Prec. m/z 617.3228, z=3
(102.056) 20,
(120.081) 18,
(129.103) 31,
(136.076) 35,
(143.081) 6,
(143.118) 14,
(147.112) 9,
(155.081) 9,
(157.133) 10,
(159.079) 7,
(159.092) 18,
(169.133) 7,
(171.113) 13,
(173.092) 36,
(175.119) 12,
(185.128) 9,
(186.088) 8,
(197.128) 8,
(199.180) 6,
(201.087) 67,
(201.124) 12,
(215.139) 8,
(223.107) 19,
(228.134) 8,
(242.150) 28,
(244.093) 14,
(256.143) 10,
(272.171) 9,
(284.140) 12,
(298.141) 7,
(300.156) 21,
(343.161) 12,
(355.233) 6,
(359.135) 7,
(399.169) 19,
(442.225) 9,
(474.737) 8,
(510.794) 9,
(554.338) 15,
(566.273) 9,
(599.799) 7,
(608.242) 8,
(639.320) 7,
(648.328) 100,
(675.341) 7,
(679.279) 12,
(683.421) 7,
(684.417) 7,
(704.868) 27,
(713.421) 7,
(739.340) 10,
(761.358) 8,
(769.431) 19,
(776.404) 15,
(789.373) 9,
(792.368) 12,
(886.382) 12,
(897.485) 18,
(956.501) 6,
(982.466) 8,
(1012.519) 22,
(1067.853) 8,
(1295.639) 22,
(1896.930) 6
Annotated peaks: immonium E (102.056) | y1-H2O (129.103) | int. AA (143.081) | int. VA-CO (143.118) | y1 (147.112) | int. PG (155.081) | int. AL-CO (157.133) | immonium W (159.092) | int. VA (171.113) | a2 (173.092) | int. AL (185.128) | b2 (201.087) | int. VAA (242.150) | int. DGA (244.093) | int. PW-CO (256.143) | int. PW (284.140) | b3 (300.156) | int. VAAL (355.233) | int. WDG (359.135) | b5 (442.225) | y5 (554.338) | y12²⁺ (599.799) | y13-H2O²⁺ (639.320) | y13²⁺ (648.328) | y14²⁺ (704.868) | y8 (769.431) | y10 (897.485) | y11 (1012.519) | y13 (1295.639)
Best match: AEVAALPWDGASGAPRPGK
Conf.: 0.99
Chemical formula: C82H128N24O25; Precursor mass error: -0.9 ppm; Matched intensity: 62%; Bonds covered: 10 of 18; Protein: Uncharacterized protein (AXG93_1617s1030, A0A176W6Q8); Residues: 49-67; Taxon: Marchantia polymorpha; Precursor neutral mass: 1848.947 Da

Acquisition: Species sampled: Marchantia polymorpha. Recorded for this sample: run type: fraction series; material: thallus with rhizoids; pooled conditions: Tak-1, Tak-2, Mpfer-1, Mpmri-1; extract: strong cation exchange fractionation; fraction: SCX fraction 7. Digested with trypsin. MS2 spectra: HCD, acquired on Q Exactive Plus.